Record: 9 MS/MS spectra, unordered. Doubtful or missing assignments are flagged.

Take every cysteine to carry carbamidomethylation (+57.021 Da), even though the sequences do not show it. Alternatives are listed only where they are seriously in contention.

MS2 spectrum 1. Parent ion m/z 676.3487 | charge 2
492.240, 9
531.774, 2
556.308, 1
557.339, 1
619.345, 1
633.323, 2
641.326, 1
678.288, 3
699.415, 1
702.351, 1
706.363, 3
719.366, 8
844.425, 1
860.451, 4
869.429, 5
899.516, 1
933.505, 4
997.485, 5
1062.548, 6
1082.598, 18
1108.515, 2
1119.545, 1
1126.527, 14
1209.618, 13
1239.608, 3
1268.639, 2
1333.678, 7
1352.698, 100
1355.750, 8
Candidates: {"AAFEK(hib)NISTER": 0.90}
Calculated mass: 1350.6779 Da; Backbone bonds with an ion: 5 of 10; Observed mass: 1350.683 Da
Peak annotations: 492.240 (y4), 719.366 (y6), 933.505 (y7), 1062.548 (y8), 531.774 (y8^2), 1209.618 (y9), 633.323 (b5), 860.451 (b7), 702.351 (y6-17)

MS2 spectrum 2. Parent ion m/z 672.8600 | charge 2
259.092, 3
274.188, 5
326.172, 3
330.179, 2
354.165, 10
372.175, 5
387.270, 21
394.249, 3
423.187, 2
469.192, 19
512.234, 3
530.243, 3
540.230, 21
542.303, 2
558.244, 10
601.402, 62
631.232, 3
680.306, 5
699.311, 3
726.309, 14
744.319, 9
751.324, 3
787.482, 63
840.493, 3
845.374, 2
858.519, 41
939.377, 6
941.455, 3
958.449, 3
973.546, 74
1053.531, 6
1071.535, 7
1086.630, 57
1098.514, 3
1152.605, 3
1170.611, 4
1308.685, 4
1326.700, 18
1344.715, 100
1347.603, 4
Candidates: {"EELDAWK(hib)IVR": 0.90}
Calculated mass: 1343.7085 Da; Backbone bonds with an ion: 8 of 9; Observed mass: 1343.705 Da
Peak annotations: 274.188 (y2), 387.270 (y3), 601.402 (y4), 787.482 (y5), 394.249 (y5^2), 858.519 (y6), 973.546 (y7), 1086.630 (y8), 259.092 (b2), 372.175 (b3), 558.244 (b5), 744.319 (b6), 958.449 (b7), 1071.535 (b8), 1170.611 (b9), 354.165 (b3-18), 469.192 (b4-18), 540.230 (b5-18), 726.309 (b6-18), 1053.531 (b8-18), 530.243 (a5), 1344.715 (p)

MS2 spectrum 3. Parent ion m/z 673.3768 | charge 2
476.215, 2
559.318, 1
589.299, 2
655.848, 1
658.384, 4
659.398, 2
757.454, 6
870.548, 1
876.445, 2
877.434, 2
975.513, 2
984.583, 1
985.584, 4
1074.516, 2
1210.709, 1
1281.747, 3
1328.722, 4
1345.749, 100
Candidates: {"M(ox)K(hib)NIVVVEGVR": 0.40, "anything else": 0.60}
Observed mass: 1344.739 Da
Peak annotations: 559.318 (y5), 658.384 (y6), 757.454 (y7), 984.583 (y9), 476.215 (b3), 589.299 (b4), 1345.749 (p)

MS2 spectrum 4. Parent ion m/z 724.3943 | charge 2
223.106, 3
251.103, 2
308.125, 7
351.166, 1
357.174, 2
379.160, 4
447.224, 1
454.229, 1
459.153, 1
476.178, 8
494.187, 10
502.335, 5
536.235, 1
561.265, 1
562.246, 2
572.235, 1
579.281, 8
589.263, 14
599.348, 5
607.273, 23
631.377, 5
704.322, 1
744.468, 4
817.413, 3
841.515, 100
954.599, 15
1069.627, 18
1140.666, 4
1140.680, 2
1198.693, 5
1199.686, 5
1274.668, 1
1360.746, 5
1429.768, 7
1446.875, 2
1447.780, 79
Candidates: {"SYGADLPLEK(hib)LR": 0.90}
Calculated mass: 1446.7718 Da; Backbone bonds with an ion: 9 of 11; Observed mass: 1446.774 Da
Peak annotations: 502.335 (y3), 631.377 (y4), 744.468 (y5), 841.515 (y6), 954.599 (y7), 1069.627 (y8), 1140.666 (y9), 599.348 (y10^2), 1360.746 (y11), 251.103 (b2), 308.125 (b3), 379.160 (b4), 494.187 (b5), 607.273 (b6), 704.322 (b7), 817.413 (b8), 476.178 (b5-18), 589.263 (b6-18), 223.106 (a2), 351.166 (a4), 579.281 (a6), 1447.780 (p)

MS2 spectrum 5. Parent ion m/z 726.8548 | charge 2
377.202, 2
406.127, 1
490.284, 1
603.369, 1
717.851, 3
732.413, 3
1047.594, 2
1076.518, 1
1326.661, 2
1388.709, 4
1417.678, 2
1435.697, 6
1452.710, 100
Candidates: {"M(ox)EETK(hib)ELITEK": 0.40, "anything else": 0.60}
Observed mass: 1451.695 Da
Peak annotations: 377.202 (y3), 490.284 (y4), 603.369 (y5), 732.413 (y6), 1047.594 (y8), 406.127 (b3), 1076.518 (b8), 717.851 (p-18^2), 1452.710 (p)

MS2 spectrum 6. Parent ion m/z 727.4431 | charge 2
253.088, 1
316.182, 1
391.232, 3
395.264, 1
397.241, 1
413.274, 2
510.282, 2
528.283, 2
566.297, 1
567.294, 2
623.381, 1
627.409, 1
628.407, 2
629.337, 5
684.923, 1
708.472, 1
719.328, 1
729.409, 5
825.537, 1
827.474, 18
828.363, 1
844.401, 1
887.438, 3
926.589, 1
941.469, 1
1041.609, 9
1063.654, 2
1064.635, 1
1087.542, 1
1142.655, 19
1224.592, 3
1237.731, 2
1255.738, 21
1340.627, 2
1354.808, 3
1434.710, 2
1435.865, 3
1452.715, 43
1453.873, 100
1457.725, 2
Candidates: {"VVITK(hib)VVTHPFK": 0.90}
Calculated mass: 1452.8704 Da; Backbone bonds with an ion: 8 of 11; Observed mass: 1452.872 Da
Peak annotations: 391.232 (y3), 528.283 (y4), 629.337 (y5), 827.474 (y7), 1041.609 (y8), 1142.655 (y9), 1255.738 (y10), 1354.808 (y11), 413.274 (b4), 627.409 (b5), 825.537 (b7), 926.589 (b8), 1063.654 (b9), 510.282 (y4-18), 1237.731 (y10-18), 395.264 (b4-18), 708.472 (b6-18), 1453.873 (p)

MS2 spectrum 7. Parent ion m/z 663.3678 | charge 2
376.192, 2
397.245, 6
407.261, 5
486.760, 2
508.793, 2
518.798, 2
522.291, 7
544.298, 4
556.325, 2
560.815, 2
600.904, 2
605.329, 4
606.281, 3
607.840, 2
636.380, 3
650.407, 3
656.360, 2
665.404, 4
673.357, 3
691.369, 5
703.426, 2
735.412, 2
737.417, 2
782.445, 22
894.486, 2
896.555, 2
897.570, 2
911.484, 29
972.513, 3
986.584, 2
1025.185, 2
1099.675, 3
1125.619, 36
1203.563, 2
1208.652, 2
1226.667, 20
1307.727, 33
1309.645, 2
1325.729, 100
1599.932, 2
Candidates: {"VTK(hib)EFIDFLK": 0.90}
Calculated mass: 1324.7279 Da; Backbone bonds with an ion: 7 of 9; Observed mass: 1324.721 Da
Peak annotations: 407.261 (y3), 522.291 (y4), 782.445 (y6), 911.484 (y7), 1125.619 (y8), 1226.667 (y9), 544.298 (b4), 691.369 (b5), 1208.652 (y9-18), 605.329 (y9-17^2), 397.245 (b3-18), 673.357 (b5-18), 1325.729 (p)

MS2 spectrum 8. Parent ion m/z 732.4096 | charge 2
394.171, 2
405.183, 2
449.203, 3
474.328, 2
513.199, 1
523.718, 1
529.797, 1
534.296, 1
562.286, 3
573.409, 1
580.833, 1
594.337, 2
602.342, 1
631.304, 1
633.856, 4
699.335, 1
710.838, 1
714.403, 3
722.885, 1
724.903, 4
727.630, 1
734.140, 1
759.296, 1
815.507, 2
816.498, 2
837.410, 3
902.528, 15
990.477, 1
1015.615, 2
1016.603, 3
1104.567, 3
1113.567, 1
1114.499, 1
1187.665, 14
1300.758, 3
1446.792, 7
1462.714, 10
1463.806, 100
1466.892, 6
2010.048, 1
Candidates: {"YLGDLSGGQVLK(hib)K": 0.75, "YLGDLSGGQVLKK(hib)": 0.15}
Observed mass: 1462.805 Da
Peak annotations under the best match: 474.328 (y3), 815.507 (y7), 902.528 (y8), 1015.615 (y9), 1187.665 (y11), 594.337 (y11^2), 1300.758 (y12), 449.203 (b4), 562.286 (b5), 990.477 (b10), 631.304 (b6-18), 534.296 (a5), 1463.806 (p)

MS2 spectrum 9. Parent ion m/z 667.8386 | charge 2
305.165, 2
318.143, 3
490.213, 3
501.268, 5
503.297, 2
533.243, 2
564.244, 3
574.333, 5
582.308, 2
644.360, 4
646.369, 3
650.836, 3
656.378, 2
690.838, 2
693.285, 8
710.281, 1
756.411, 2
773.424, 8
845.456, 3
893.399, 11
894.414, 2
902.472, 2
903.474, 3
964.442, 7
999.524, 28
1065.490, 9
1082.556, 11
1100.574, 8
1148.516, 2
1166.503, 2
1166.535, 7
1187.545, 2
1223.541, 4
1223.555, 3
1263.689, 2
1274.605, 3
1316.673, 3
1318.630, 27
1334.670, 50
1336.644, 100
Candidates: {"FSTPEQAAK(hib)NR": 0.90}
Calculated mass: 1333.6626 Da; Backbone bonds with an ion: 6 of 10; Observed mass: 1333.663 Da
Peak annotations: 503.297 (y3), 574.333 (y4), 773.424 (y6), 902.472 (y7), 999.524 (y8), 1100.574 (y9), 1082.556 (y9-18), 318.143 (b3-18), 1334.670 (p)

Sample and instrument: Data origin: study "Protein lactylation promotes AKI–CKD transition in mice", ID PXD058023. The sample was prepared from Mus musculus. Kidney tissue ground in liquid nitrogen and lysed in 8 M urea with deacetylase inhibitors (NAM, TSA). Proteins reduced with DTT, alkylated with iodoacetamide and digested with trypsin. Lactyl-lysine peptides enriched, analysed by LC-MS/MS on a timsTOF Pro. Cleavage enzyme: trypsin. Data acquired on timsTOF Pro. Fragment peaks have been charge-reduced to 1+ wherever their charge could be determined.